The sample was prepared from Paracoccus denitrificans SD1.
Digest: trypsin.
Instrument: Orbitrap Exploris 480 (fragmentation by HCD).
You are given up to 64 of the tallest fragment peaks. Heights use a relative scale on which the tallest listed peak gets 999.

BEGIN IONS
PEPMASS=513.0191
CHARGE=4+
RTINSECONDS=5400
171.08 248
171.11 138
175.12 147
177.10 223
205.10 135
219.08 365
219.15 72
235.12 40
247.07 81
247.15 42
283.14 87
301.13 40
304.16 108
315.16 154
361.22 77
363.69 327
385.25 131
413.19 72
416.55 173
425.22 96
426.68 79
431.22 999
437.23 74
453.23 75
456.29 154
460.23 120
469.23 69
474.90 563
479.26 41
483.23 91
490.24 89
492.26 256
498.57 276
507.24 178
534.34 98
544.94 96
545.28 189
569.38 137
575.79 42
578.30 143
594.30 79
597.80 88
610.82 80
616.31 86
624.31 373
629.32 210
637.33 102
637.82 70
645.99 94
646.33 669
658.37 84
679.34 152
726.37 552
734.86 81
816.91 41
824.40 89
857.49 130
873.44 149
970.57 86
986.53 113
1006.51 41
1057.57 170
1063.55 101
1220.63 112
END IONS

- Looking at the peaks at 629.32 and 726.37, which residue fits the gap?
  Between the peaks lies a gap of 97.05, matching proline (P), for which the residue mass is 97.05.

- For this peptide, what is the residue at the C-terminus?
  Arginine, symbol R.

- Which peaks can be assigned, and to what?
  726.37: y6 | 363.69: y6 2+ | 492.26: y4 | 629.32: y5 | 545.28: y13 3+ iso1 | 1057.57: y9 | 315.16: y5 2+ | 679.34: y11 2+ | 873.44: y7 | 175.12: y1 | 171.11: b2 | 986.53: y8 | 1220.63: y10 | 304.16: internal GFV | 1063.55: b9 | 544.94: y13 3+ | 645.99: y16 3+ | 734.86: y12-NH3 2+ | 610.82: y10 2+ | 361.22: y3 | 453.23: y11 3+ | 437.23: y7 2+ | 413.19: internal FQH | 816.91: y13 2+

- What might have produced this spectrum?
  - IGFVFQHYALFPHMSVR (0.99)